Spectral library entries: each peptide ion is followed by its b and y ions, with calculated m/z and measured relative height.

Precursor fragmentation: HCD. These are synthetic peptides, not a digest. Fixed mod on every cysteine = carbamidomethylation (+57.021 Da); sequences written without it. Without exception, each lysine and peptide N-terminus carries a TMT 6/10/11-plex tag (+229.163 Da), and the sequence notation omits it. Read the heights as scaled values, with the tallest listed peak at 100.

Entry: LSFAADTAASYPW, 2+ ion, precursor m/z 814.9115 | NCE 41
(205.097,22) = y1
(302.150,100) = y2
(343.254,22) = b1
(430.286,21) = b2
(577.355,25) = b3
(648.392,48) = b4
(719.429,28) = b5
(834.456,52) = b6
(935.504,17) = b7
(1006.541,14) = b8
(1077.578,7) = b9
(1164.610,3) = b10

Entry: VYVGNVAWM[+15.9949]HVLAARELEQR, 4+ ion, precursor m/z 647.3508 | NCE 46
(175.119,38) = y1
(303.178,50) = y2
(329.239,61) = b1
(432.220,5) = y3
(441.249,3) = y11+++
(486.765,4) = y8++
(492.302,86) = b2
(543.307,17) = y9++
(545.304,13) = y4
(591.370,41) = b3
(592.841,16) = y10++
(648.392,66) = b4
(661.370,23) = y11++
(674.347,11) = y5
(762.435,100) = b5
(861.503,16) = b6
(932.540,12) = b7
(1085.606,3) = y9

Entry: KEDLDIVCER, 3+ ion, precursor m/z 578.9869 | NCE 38
(175.119,30) = y1
(294.218,4) = b1++
(304.162,3) = y2
(358.739,9) = b2++
(416.252,75) = b3++
(464.192,4) = y3
(472.794,4) = b4++
(530.308,100) = b5++
(563.261,8) = y4
(586.850,39) = b6++
(636.384,21) = b7++
(676.345,29) = y5
(716.400,4) = b8++
(780.921,10) = b9++
(904.456,19) = y7
(1019.483,3) = y8
(1059.609,3) = b5
(1148.525,2) = y9

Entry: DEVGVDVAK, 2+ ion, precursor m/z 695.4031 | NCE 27
(345.197,31) = b1
(376.276,27) = y1
(447.313,25) = y2
(474.240,49) = b2
(546.381,100) = y3
(573.308,49) = b3
(630.330,12) = b4
(661.408,33) = y4
(729.398,29) = b5
(760.477,9) = y5
(817.498,38) = y6
(844.425,84) = b6
(916.567,28) = y7
(943.493,17) = b7
(1014.531,18) = b8
(1045.609,14) = y8

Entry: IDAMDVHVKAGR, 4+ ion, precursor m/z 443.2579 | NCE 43
(175.119,19) = y1
(232.140,5) = y2
(299.526,21) = y6+++
(303.178,10) = y3
(330.721,45) = y4++
(343.254,19) = b1
(380.256,82) = y5++
(448.785,35) = y6++
(458.281,100) = b2
(498.319,11) = y7++
(529.318,52) = b3
(555.833,8) = y8++
(621.353,2) = y9++
(660.359,11) = b4
(714.385,1) = y11++
(759.504,3) = y5
(775.386,45) = b5
(874.454,3) = b6
(896.563,1) = y6

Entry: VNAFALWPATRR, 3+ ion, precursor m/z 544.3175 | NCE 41
(175.119,49) = y1
(300.682,38) = y5++
(329.239,12) = b1
(393.722,9) = y6++
(432.268,2) = y3
(443.282,22) = b2
(450.264,2) = y7++
(485.783,2) = y8++
(503.305,5) = y4
(514.319,62) = b3
(594.835,1) = y10++
(600.358,43) = y5
(651.857,3) = y11++
(661.387,67) = b4
(728.917,1) = b11++
(732.424,100) = b5
(786.437,7) = y6
(845.508,32) = b6
(899.521,3) = y7
(970.558,2) = y8
(1031.588,1) = b7

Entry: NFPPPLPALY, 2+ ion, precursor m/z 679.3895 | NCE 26
(182.081,3) = y1
(295.165,9) = y2
(366.202,2) = y3
(463.255,26) = y4
(491.282,12) = b2
(588.334,3) = b3
(685.387,2) = b4
(770.445,2) = y7
(895.524,100) = b6
(992.577,1) = b7
(1063.614,17) = b8
(1176.698,1) = b9

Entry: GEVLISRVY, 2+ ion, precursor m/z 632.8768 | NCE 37
(182.081,8) = y1
(281.150,7) = y2
(287.192,6) = b1
(416.234,27) = b2
(437.251,4) = y3
(492.806,45) = b7++
(515.303,48) = b3
(524.283,8) = y4
(542.340,6) = b8++
(628.387,100) = b4
(637.367,7) = y5
(741.471,41) = b5
(750.451,10) = y6
(828.503,18) = b6
(849.519,19) = y7
(978.562,5) = y8

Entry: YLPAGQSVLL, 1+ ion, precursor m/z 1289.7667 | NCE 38
(245.186,1) = y2
(393.234,100) = b1
(506.318,54) = b2
(603.370,4) = b3
(674.407,6) = b4
(731.429,5) = b5
(784.456,1) = y8
(859.488,5) = b6
(946.520,4) = b7

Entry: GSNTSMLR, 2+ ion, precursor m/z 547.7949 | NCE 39
(175.119,100) = y1
(287.192,7) = b1
(288.203,7) = y2
(374.224,4) = b2
(488.267,15) = b3
(506.276,6) = y4
(589.314,21) = b4
(607.323,10) = y5
(676.346,71) = b5
(721.366,4) = y6
(807.387,65) = b6
(808.398,30) = y7
(920.471,24) = b7

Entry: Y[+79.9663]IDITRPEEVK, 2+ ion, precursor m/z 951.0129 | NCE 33
(376.276,100) = y1
(473.200,13) = b1
(475.344,19) = y2
(600.861,41) = y8++
(604.387,22) = y3
(658.375,7) = y9++
(701.311,69) = b3
(713.844,9) = b9++
(714.917,6) = y10++
(763.379,10) = b10++
(814.395,12) = b4
(830.482,46) = y5
(986.583,9) = y6
(1071.544,20) = b6
(1087.631,14) = y7
(1200.715,48) = y8
(1297.639,11) = b8
(1426.682,9) = b9
(1428.826,8) = y10